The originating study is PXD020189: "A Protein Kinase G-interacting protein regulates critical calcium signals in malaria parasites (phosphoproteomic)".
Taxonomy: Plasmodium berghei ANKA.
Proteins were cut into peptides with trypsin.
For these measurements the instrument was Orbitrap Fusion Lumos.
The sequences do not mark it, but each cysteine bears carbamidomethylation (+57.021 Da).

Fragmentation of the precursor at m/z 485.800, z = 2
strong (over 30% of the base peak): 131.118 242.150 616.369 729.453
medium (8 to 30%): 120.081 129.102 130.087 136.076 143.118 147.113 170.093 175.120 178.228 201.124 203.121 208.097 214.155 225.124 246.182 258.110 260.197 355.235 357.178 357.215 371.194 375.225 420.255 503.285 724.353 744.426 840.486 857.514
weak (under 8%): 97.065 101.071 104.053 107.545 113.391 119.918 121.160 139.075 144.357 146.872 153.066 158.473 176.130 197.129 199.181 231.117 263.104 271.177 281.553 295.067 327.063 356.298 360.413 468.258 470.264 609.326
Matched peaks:
- y1 +K, 147.11
- y2 +V, 246.18
- y3 +E, 375.23
- y4 +Q, 503.29
- y5 +I, 616.37
- y6 +I, 729.45
- y7 +Q, 857.51
- b2 +IQ, 242.15
- b3 +I, 355.24
- y1-18, 129.10
- y1-17, 130.09
- y3-18, 357.22
- y7-17, 840.49
- y7-18^2, 420.26
- b2-17, 225.12
- a2, 214.16
- int. QE, 258.11
- int. QEV, 357.18
- int. IQE, 371.19
- int. IQEV, 470.26
- Imm-Q, 101.07
Suggested sequence: IQIIQEVK [near certain]
Molecular formula: C44H79N11O13; Bond coverage: 7 of 7; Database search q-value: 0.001; Measured neutral mass: 969.585 Da